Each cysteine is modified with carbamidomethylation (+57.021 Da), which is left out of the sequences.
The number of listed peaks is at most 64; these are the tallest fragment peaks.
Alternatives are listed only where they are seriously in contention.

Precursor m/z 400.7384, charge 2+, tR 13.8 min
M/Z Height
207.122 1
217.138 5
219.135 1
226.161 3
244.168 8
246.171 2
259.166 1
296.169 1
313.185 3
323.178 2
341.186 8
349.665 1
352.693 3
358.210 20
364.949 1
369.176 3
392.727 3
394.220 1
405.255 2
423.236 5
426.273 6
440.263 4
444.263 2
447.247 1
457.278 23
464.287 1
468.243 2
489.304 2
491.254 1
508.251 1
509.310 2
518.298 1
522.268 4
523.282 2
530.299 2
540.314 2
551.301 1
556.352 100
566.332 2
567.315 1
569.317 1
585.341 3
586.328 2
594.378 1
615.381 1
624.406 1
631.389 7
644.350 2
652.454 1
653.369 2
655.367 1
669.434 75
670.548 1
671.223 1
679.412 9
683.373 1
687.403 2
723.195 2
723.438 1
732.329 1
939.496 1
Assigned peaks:
  244.168 y2 +PK
  358.210 y3 +N
  457.278 y4 +V
  556.352 y5 +V
  669.434 y6 +L
  341.186 y3-NH3
  217.138 a2
  426.273 internal LVVN
Best hit: MLVVNPK
Posterior probability: 0.99
Modifications: none | Calculated monoisotopic mass: 799.4626 Da | Mass error: -0.4 ppm | Bond coverage: 5 of 6 | Protein match: non-specific serine/threonine protein kinase (AM587_10005270, W2GJQ0) | Protein positions: 291-297 | Protein's organism: Phytophthora nicotianae | Precursor neutral mass: 799.462 Da | Order not shown by the fragments: P6-K7

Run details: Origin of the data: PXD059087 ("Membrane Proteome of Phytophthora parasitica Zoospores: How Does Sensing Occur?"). Derived from Phytophthora nicotianae. Recorded for this sample: material: zoospore flagella membrane fraction; time: zoospore stage; medium: V8 liquid medium, then 2% water agar for 7 days, zoospores released in water; extract: membrane-enriched (Mem-PER), SDS-PAGE gel band in-gel tryptic digest. Digestion: trypsin. Source instrument: timsTOF Pro.